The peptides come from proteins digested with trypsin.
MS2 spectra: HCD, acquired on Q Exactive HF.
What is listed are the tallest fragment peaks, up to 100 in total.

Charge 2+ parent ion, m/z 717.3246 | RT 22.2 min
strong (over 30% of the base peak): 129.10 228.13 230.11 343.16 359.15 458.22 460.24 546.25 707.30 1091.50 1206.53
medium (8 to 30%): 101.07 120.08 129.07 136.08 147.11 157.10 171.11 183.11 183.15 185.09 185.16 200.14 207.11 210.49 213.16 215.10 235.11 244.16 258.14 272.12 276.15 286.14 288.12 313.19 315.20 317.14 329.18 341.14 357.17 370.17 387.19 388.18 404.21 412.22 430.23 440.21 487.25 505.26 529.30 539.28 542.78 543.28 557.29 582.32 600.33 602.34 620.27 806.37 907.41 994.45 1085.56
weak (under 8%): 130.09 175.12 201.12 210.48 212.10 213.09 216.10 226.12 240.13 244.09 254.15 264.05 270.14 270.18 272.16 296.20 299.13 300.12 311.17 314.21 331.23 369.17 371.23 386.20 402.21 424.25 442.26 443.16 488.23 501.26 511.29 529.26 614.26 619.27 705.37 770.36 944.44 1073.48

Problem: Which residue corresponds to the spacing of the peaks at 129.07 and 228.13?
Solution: The residue matching the gap of 99.06 is valine (V), residue mass 99.07.

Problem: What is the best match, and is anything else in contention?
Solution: AGVDPSTVSC(+57.02)PSKE 0.90

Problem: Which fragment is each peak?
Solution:
  101.07 a2
  129.07 b2
  200.14 a3
  228.13 b3
  258.14 y2-H2O
  272.12 internal-GVD
  276.15 y2
  286.14 internal-PST
  300.12 internal-DPS
  313.19 internal-PSK
  343.16 b4
  369.17 internal-GVDP
  412.22 a5
  440.21 b5
  460.24 y4
  546.25 y10++
  620.27 y5
  707.30 y6
  806.37 y7
  907.41 y8
  994.45 y9
  1073.48 y10-H2O
  1091.50 y10
  1206.53 y11